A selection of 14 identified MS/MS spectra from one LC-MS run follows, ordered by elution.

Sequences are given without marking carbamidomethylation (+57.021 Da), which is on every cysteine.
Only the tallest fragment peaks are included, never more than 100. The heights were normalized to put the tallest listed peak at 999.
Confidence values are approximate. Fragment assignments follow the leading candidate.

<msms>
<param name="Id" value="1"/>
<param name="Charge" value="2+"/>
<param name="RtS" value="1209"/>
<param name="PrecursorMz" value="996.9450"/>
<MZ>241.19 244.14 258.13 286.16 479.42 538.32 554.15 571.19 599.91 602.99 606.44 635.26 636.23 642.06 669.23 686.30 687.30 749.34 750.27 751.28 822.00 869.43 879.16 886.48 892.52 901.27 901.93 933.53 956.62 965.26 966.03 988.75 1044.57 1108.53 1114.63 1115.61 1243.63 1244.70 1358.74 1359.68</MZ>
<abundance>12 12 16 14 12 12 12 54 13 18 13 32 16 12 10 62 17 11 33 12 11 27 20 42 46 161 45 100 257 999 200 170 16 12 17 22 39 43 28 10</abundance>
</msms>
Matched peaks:
mz,ion
886.48,y7
1243.63,y10 +EVE
750.27,b6
879.16,b7 +E
1244.70,b10 +VEH
869.43,y7-NH3
751.28,b6+i
Putative peptide: REM(+15.99)SDDEVEHNRFNAK (fairly confident)
Modified residues: oxidation on M3 | Order taken from the database: R1-D6, V8-E9, N11-K16

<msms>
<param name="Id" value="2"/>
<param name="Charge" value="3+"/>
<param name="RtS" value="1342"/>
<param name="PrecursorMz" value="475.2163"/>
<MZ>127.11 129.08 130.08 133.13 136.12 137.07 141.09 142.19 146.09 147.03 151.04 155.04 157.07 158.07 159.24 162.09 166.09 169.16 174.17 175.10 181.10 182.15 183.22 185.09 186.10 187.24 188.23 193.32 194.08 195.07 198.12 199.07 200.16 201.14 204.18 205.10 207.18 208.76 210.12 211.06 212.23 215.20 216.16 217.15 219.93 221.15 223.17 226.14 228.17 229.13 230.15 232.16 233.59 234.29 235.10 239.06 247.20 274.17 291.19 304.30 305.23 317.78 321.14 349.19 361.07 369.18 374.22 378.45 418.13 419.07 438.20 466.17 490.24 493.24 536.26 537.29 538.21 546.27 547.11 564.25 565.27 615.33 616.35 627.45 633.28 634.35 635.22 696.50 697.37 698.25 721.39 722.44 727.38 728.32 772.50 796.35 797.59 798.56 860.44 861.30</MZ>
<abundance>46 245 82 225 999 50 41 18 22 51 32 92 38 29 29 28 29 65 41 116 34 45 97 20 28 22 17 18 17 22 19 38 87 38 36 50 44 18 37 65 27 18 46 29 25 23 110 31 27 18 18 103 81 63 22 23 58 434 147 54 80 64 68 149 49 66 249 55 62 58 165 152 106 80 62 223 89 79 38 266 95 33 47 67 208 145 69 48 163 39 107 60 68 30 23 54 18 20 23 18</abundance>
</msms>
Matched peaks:
mz,ion
291.19,y3 +GSK
438.20,y4 +M(+15.99)
537.29,y5 +V
697.37,y6 +C
349.19,y6(2+)
860.44,y7 +Y
466.17,y8(2+) +A
493.24,b5
564.25,b6 +A
727.38,b7 +Y
129.08,y1-H2O
136.12,Y immonium
538.21,y5+i
565.27,b6+i
698.25,y6+i
728.32,b7+i
Putative peptide: KSYGGAYCVM(+15.99)GSK (confident)
Modified residues: oxidation on M10 | Order taken from the database: K1-G5, G11-K13

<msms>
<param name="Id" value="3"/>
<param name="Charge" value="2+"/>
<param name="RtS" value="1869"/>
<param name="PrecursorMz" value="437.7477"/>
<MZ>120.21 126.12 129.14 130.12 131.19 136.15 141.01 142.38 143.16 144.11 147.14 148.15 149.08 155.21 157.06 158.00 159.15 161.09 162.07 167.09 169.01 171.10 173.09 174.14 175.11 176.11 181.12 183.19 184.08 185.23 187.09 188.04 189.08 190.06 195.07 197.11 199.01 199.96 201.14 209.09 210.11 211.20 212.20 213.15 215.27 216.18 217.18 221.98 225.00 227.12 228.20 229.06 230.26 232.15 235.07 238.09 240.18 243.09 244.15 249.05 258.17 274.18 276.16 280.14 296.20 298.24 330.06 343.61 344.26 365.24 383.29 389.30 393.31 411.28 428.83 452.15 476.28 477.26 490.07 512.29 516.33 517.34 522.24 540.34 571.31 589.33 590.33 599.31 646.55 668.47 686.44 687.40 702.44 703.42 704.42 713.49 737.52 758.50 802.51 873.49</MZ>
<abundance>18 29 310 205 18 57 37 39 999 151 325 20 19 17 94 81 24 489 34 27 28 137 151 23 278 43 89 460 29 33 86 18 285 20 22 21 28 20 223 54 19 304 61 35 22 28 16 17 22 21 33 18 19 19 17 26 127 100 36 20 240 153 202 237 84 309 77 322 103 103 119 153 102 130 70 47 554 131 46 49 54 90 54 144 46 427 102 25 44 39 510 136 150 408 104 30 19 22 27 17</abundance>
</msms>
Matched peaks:
mz,ion
147.14,y1 +K
276.16,y2 +E
389.30,y3 +L
476.28,y4 +S
589.33,y5 +L
686.44,y6 +P
343.61,y6(2+)
189.08,b2 +ST
599.31,b6
129.14,y1-H2O
668.47,y6-H2O
171.10,b2-H2O
161.09,a2
258.17,a3 or y2-H2O
477.26,y4+i
590.33,y5+i
687.40,y6+i
Putative peptide: STPLSLEK (confident)
Modified residues: none | Order taken from the database: S1-T2

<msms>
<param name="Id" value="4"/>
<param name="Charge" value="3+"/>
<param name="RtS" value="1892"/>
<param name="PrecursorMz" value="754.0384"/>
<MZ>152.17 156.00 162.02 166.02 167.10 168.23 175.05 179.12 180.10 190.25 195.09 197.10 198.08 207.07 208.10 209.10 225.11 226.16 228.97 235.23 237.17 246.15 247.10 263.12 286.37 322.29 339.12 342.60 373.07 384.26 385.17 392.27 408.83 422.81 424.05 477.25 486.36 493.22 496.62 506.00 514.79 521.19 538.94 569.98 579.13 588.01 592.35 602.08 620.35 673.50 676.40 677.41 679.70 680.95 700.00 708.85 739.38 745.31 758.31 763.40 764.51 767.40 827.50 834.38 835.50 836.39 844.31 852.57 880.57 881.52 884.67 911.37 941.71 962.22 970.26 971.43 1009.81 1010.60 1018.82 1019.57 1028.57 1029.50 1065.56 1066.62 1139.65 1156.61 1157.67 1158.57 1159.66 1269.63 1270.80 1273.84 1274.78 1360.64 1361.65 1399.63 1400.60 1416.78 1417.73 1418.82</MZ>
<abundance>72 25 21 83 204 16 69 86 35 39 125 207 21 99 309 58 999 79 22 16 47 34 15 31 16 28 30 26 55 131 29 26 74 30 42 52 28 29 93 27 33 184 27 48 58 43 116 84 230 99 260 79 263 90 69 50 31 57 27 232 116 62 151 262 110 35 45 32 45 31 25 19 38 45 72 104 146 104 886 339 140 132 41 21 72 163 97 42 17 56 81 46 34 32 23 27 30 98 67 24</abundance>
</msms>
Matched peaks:
mz,ion
175.05,y1 +R
246.15,y2 +A
676.40,y6
763.40,y7 +S
834.38,y8 +A
971.43,y9 +H
1028.57,y10 +G
514.79,y10(2+)
1156.61,y11 +Q
1269.63,y12 +I
1416.78,y13 +F
708.85,y13(2+)
758.31,y14(2+) +V
884.67,y16(2+) +DH
941.71,y18(2+) +GG
1018.82,y20(2+) +PG
679.70,y20(3+)
225.11,b2 +SH
322.29,b3 +P
493.22,b6 +GGG
745.31,b8 +DH
844.31,b9 +V
422.81,b9(2+)
496.62,b10(2+) +F
207.07,b2-H2O
208.10,b2-NH3
197.10,a2
677.41,y6+i
764.51,y7+i
835.50,y8+i
1157.67,y11+i
1417.73,y13+i
Putative peptide: SHPGGGDHVFIQGHASPGIYAR (confident)
Modified residues: none | Order taken from the database: S1-H2, D7-H8, P17-Y20

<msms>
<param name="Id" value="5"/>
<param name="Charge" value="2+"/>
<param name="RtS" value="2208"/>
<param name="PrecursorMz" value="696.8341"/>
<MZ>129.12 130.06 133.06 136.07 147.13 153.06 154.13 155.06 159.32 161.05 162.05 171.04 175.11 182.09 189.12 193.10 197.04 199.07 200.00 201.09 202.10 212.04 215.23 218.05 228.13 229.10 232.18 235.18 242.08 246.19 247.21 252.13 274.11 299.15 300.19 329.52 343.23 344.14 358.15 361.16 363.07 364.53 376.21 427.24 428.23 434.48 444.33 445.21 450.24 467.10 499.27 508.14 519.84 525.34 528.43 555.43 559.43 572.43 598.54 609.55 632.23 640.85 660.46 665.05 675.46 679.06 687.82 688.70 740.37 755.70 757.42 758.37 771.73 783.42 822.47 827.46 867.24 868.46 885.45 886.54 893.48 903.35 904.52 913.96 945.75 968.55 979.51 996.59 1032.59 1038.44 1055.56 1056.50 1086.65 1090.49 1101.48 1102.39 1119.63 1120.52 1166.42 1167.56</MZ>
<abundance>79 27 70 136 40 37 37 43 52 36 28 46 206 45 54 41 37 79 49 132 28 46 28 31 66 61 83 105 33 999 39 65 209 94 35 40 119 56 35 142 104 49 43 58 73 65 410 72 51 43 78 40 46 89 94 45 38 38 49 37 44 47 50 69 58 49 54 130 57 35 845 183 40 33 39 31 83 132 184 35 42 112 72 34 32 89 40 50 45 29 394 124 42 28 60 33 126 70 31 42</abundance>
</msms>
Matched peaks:
mz,ion
175.11,y1 +R
444.33,y4 +GLV
559.43,y5 +D
660.46,y6 +T
757.42,y7 +P
885.45,y8 +Q
1032.59,y9 +M(+15.99)
1119.63,y10 +S
361.16,b3 +CIS
508.14,b4 +M(+15.99)
427.24,y4-NH3
740.37,y7-NH3
868.46,y8-NH3
343.23,b3-H2O
133.06,a1
246.19,a2
274.11,b2 or y2
445.21,y4+i
758.37,y7+i
886.54,y8+i
1120.52,y10+i
Putative peptide: CISM(+15.99)QPTDGLVR (confident)
Modified residues: oxidation on M4 | Order taken from the database: C1-I2, G9-V11

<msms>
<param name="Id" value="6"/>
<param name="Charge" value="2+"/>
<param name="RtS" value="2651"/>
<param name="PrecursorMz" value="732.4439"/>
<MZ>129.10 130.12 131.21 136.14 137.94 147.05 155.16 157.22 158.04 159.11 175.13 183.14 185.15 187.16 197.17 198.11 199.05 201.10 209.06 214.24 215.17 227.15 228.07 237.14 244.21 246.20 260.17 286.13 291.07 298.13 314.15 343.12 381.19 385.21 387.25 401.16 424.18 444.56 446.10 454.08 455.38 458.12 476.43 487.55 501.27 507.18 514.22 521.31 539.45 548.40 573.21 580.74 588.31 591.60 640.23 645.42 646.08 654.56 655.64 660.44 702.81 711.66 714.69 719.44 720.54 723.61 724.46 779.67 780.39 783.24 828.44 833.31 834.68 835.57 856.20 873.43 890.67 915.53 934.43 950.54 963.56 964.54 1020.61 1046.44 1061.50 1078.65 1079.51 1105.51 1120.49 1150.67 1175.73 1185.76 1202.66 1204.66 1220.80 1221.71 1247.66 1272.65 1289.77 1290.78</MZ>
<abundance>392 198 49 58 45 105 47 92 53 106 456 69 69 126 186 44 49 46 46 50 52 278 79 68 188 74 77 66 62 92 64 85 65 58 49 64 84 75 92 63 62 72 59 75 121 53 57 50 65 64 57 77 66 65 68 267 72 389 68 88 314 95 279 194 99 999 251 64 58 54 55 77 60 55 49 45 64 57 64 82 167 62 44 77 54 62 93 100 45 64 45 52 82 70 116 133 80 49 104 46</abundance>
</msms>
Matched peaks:
mz,ion
175.13,y1 +R
501.27,y4 +GLR
1220.80,y11
244.21,b2 +SR
963.56,b9
1020.61,b10 +G
1289.77,b12 +LR
645.42,b12(2+)
1202.66,y11-H2O
227.15,b2-NH3
1272.65,b12-NH3
723.61,p-H2O(2+)
964.54,b9+i
1290.78,b12+i
Putative peptide: SRPIAPLLDGLRR (fairly confident)
Modified residues: none | Order taken from the database: S1-R2, P3-D9, L11-R12

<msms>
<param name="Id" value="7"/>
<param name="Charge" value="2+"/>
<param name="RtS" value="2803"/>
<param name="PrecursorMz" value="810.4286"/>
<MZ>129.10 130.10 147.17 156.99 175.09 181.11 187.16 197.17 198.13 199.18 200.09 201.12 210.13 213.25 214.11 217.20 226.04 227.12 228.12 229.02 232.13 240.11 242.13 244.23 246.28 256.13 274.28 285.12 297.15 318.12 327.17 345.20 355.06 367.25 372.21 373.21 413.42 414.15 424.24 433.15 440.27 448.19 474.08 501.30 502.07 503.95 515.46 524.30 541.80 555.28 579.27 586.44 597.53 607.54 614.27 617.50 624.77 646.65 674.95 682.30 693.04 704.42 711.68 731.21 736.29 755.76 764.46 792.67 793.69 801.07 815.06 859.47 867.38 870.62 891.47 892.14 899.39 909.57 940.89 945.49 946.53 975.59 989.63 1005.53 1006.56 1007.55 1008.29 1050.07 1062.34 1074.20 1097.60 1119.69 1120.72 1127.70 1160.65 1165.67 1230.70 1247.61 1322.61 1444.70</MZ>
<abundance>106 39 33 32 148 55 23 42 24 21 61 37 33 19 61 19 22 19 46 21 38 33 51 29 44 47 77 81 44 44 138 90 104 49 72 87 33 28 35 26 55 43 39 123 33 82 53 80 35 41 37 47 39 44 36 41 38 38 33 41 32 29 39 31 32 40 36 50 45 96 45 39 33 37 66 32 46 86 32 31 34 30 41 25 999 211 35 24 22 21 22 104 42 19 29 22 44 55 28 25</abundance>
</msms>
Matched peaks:
mz,ion
175.09,y1 +R
440.27,y3 +HQ
682.30,y5 +IE
909.57,y8 +GGI
1006.56,y9 +P
503.95,y9(2+)
1119.69,y10 +I
217.20,b2 +ES
274.28,b3 +G
373.21,b4 +V
501.30,b5 +Q
614.27,b6 +I
285.12,y2-H2O
891.47,y8-H2O
989.63,y9-NH3
1230.70,y11-NH3
256.13,b3-H2O
355.06,b4-H2O
345.20,a4
586.44,a6
1007.55,y9+i
1120.72,y10+i
Putative peptide: ESGVQIPGGIIEHQR (confident)
Modified residues: none | Order taken from the database: E1-S2, G8-I10, I11-E12, H13-Q14

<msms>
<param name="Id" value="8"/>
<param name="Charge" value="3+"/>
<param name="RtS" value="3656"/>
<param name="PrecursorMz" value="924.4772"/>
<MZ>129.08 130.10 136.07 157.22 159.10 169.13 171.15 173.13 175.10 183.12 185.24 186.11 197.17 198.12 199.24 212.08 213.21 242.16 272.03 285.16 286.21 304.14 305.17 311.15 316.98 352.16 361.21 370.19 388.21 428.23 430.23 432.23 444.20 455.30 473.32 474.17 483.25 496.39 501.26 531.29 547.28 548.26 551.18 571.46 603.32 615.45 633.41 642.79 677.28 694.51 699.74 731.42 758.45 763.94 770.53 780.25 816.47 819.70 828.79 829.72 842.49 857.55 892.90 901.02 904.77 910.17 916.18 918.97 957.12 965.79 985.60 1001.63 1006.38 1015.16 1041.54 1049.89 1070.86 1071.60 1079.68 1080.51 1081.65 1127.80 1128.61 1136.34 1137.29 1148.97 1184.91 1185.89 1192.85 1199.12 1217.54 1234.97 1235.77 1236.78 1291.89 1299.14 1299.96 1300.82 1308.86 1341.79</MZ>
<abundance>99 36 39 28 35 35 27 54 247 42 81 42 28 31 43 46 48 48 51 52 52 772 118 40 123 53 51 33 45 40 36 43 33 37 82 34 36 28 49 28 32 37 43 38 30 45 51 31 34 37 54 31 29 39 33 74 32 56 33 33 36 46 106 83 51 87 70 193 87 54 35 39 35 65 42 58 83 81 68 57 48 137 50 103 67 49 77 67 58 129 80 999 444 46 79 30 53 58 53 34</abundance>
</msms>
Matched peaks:
mz,ion
175.10,y1 +R
304.14,y2 +E
857.55,y15(2+)
1015.16,y18(2+) +VSE
1079.68,y19(2+) +E
1136.34,y20(2+) +I
901.02,y25(3+)
173.13,b2 +AT
388.21,b5 +GSA
501.26,b6 +L
1234.97,b24(2+)
212.08,b3-H2O
370.19,b5-H2O
483.25,b6-H2O
473.32,a6
316.98,b4 or y5(2+)
1070.86,b21(2+) or y19-H2O(2+)
Putative peptide: ATGSALIEVSERPGVTIETVERGDER (confident)
Modified residues: none | Order taken from the database: G3-A5, V9-E11, R12-D24

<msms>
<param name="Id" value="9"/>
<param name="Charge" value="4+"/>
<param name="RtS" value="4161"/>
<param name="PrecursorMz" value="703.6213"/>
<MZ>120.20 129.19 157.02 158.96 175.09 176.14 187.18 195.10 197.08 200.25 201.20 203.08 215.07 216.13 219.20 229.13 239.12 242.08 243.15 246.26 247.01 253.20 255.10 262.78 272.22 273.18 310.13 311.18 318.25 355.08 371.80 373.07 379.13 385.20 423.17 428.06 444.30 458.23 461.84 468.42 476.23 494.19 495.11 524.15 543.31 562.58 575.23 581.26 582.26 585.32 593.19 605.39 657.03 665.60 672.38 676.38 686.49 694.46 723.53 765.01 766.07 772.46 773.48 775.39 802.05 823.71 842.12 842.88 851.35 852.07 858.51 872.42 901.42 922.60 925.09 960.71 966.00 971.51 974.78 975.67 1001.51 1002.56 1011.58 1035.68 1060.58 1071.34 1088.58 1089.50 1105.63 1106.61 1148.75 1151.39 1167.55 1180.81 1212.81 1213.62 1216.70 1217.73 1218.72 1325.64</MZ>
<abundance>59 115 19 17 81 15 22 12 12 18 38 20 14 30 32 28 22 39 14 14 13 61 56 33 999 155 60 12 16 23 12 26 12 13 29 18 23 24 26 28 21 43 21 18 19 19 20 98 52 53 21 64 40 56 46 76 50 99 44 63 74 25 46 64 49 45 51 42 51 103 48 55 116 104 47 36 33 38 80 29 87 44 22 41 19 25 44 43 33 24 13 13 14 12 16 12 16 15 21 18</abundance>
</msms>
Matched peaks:
mz,ion
175.09,y1 +R
272.22,y2 +P
581.26,y5 +GHD
694.46,y6 +I
1011.58,y9 +FVA
585.32,b5
686.49,b6 +T
872.42,b8 +GE
1001.51,b9 +E
1088.58,b10 +S
772.46,b14(2+)
901.42,b17(2+) +TGV
255.10,y2-NH3
676.38,y6-H2O
253.20,b2-NH3
242.08,a2
120.20,F immonium
1002.56,b9+i
Putative peptide: LRDTVTGEESKLDVTGVFVAIGHDPR (confident)
Modified residues: none | Order taken from the database: L1-V5, G7-E8, K11-V14, T15-V17, F18-A20, G22-D24

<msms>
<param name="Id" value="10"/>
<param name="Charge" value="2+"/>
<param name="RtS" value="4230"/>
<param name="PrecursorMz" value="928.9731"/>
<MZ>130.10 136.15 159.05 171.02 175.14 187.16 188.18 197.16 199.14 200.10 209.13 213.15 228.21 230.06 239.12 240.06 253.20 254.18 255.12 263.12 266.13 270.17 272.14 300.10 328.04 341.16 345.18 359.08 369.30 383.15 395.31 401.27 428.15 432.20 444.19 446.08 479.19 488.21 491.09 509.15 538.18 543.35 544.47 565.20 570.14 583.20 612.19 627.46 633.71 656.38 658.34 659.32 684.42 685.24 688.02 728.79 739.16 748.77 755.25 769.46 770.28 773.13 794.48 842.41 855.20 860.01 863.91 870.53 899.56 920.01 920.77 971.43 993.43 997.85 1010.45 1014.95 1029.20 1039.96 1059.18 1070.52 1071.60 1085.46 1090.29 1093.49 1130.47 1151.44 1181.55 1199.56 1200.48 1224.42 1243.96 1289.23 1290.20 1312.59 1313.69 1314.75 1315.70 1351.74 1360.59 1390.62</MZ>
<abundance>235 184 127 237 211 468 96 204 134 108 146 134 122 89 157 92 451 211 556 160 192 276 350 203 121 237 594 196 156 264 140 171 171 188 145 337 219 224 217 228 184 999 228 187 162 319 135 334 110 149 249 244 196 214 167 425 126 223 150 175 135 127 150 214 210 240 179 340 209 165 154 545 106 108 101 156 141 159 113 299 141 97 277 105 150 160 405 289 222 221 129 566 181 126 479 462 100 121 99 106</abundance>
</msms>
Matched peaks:
mz,ion
345.18,y3 +PTK
446.08,y4 +T
583.20,y5 +H
684.42,y6 +T
870.53,y7 +W
971.43,y8 +T
1070.52,y9 +V
1199.56,y10 +E
1312.59,y11 +L
728.79,y13(2+) +SG
187.16,b2 +DA
300.10,b3 +I
401.27,b4 +T
488.21,b5 +S
658.34,b7 +GL
383.15,b4-H2O
272.14,a3
920.01,p-H2O(2+)
1071.60,y9+i
1200.48,y10+i
Putative peptide: DAITSGLEVTWTHTPTK (confident)
Modified residues: none | Order taken from the database: D1-A2, P15-K17

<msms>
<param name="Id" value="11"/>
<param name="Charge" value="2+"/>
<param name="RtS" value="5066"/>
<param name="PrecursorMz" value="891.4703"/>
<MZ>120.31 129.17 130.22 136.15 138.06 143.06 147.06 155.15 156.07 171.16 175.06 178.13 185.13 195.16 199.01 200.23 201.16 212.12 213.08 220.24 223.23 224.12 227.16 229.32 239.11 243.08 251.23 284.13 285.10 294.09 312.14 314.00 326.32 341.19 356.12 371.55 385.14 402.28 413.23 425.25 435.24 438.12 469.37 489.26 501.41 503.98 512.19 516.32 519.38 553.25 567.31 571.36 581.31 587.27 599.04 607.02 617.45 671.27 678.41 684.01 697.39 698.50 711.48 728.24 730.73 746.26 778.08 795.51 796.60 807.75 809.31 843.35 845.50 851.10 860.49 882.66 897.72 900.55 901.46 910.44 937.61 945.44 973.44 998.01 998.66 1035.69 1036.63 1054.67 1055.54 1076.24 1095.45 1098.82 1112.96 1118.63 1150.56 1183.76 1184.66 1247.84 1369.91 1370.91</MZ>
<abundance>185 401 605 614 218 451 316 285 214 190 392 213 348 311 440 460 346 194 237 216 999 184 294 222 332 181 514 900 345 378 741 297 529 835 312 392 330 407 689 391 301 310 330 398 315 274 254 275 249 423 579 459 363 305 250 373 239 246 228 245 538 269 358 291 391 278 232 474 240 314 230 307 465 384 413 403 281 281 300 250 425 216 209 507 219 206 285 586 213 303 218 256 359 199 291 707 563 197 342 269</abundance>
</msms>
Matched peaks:
mz,ion
341.19,y3 +GHK
567.31,y5 +LL
937.61,y8 +LQE
469.37,y8(2+)
1036.63,y9 +V
1183.76,y10 +F
1369.91,y11 +W
175.06,b2 +SS
312.14,b3 +H
413.23,b4 +T
746.26,b6 +WF
845.50,b7 +V
129.17,y1-H2O
678.41,y6-H2O
581.31,b5-H2O
147.06,a2 or y1
284.13,a3 or y2
882.66,p-H2O(2+)
1184.66,y10+i
1370.91,y11+i
Putative peptide: SSHTWFVLQELLGHK (confident)
Modified residues: none | Order taken from the database: L8-E10, G13-K15

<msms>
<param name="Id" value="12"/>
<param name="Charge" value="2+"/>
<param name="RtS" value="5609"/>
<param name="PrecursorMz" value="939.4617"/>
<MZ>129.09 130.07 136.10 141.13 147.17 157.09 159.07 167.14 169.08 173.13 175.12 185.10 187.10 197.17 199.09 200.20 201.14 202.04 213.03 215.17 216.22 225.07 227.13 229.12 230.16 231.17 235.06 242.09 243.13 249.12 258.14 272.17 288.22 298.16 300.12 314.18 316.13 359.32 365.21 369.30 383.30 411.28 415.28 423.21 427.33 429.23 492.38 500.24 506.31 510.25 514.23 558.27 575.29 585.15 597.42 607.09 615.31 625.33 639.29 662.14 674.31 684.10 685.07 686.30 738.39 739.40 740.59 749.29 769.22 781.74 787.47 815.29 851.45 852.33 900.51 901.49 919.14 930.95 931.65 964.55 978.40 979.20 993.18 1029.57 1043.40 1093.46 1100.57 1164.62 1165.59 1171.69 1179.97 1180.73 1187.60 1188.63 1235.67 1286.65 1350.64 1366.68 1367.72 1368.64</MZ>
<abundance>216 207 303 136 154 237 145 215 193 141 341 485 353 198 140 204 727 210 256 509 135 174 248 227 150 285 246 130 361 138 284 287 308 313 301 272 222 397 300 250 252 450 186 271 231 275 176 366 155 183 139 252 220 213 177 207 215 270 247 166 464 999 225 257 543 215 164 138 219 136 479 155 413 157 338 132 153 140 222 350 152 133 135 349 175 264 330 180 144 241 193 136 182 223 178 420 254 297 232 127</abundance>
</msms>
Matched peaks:
mz,ion
175.12,y1 +R
423.21,y3 +TM(+15.99)
639.29,y5 +TD
738.39,y6 +V
851.45,y7 +I
964.55,y8 +L
1093.46,y9 +E
1164.62,y10 +A
1235.67,y11 +A
1350.64,y12 +D
243.13,b2 +EL
314.18,b3 +A
429.23,b4 +D
157.09,y1-H2O
225.07,b2-H2O
411.28,b4-H2O
510.25,b5-H2O
625.33,b6-H2O
215.17,a2
615.31,a6
686.30,a7
739.40,y6+i
852.33,y7+i
1165.59,y10+i
Putative peptide: ELADVDAAELIVTDTM(+15.99)R (confident)
Modified residues: oxidation on M16 | Order taken from the database: E1-L2, T13-D14, T15-M16

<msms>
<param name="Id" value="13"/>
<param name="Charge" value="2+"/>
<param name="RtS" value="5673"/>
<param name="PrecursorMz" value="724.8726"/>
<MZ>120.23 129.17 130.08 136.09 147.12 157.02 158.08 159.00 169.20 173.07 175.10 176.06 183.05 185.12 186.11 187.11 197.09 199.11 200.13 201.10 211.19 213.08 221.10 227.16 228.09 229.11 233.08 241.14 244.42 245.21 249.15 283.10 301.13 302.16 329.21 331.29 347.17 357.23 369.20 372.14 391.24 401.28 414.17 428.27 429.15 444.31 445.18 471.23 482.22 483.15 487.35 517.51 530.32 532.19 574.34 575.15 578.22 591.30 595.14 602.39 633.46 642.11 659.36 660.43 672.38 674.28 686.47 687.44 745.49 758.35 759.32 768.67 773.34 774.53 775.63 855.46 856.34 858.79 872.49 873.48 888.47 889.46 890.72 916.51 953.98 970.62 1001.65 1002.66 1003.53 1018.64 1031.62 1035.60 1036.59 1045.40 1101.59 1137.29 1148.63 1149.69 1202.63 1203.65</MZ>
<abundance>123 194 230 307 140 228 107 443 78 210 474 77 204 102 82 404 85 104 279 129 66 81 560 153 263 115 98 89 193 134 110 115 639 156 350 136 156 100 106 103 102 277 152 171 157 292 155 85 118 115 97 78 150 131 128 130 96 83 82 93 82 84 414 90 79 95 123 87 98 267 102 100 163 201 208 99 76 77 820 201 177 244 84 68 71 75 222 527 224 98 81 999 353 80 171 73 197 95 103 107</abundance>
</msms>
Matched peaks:
mz,ion
175.10,y1 +R
401.28,y3 +LI
530.32,y4 +E
659.36,y5 +E
758.35,y6 +V
872.49,y7 +N
1035.60,y8 +Y
1148.63,y9 +L
187.11,b2 +DA
301.13,b3 +N
414.17,b4 +L
855.46,y7-NH3
169.20,b2-H2O
283.10,b3-H2O
674.28,b6-NH3
773.34,b7-NH3
159.00,a2
136.09,Y immonium
660.43,y5+i
759.32,y6+i
873.48,y7+i
1036.59,y8+i
1149.69,y9+i
Putative peptide: DANLYNVEELIR (confident)
Modified residues: none | Order taken from the database: D1-A2

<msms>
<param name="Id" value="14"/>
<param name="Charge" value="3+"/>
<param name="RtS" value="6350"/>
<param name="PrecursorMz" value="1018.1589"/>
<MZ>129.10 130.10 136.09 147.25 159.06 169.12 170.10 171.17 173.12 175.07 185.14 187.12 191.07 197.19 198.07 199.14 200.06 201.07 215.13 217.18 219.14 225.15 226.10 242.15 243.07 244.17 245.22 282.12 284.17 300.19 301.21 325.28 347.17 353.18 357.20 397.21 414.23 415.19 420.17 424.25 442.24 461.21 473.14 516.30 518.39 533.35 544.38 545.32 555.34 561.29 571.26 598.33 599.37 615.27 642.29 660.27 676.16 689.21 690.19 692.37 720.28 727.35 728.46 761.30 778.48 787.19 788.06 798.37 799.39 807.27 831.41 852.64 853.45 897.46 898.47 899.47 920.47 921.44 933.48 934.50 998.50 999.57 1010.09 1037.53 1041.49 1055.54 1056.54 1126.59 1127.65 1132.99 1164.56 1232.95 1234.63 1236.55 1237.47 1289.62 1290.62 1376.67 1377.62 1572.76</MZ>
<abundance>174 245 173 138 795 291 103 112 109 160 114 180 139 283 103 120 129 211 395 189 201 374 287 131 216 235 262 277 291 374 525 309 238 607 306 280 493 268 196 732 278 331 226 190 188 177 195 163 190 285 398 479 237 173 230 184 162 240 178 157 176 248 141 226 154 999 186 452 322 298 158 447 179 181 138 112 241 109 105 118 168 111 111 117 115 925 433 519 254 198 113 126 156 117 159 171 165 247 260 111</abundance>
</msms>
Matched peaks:
mz,ion
175.07,y1 +R
347.17,y3 +AT
461.21,y4 +N
598.33,y5 +H
727.35,y6 +E
798.37,y7 +A
897.46,y8 +V
998.50,y9 +T
1055.54,y10 +G
1126.59,y11 +A
1289.62,y12 +Y
1376.67,y13 +S
1572.76,y15 +PV
787.19,y15(2+)
852.64,y16(2+) +M
1232.95,y23(2+)
243.07,b2 +EL
300.19,b3 +G
442.24,b5 +AA
660.27,b7 +FA
1236.55,b12
1037.53,y10-H2O
225.15,b2-H2O
282.12,b3-H2O
353.18,b4-H2O
424.25,b5-H2O
571.26,b6-H2O
215.13,a2
414.23,a5
561.29,a6
136.09,Y immonium
159.06,W immonium
599.37,y5+i
728.46,y6+i
1056.54,y10+i
1127.65,y11+i
1290.62,y12+i
Putative peptide: ELGAAFAEFGGWLMPVSYAGTVAEHNATR (confident)
Modified residues: none | Order taken from the database: E1-L2, E8-W12, P15-V16, A27-T28

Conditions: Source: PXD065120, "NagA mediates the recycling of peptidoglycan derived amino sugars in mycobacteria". Taxonomy: Mycolicibacterium smegmatis. Sample conditions: material: whole cells; medium: Middlebrook 7H9; time: mid-exponential phase (OD600 0.8); genotype: nagA deletion mutant. Digestion of the proteins employed trypsin. Data were collected on Orbitrap Fusion. Fragment masses are of low resolution, good to about 0.5 m/z.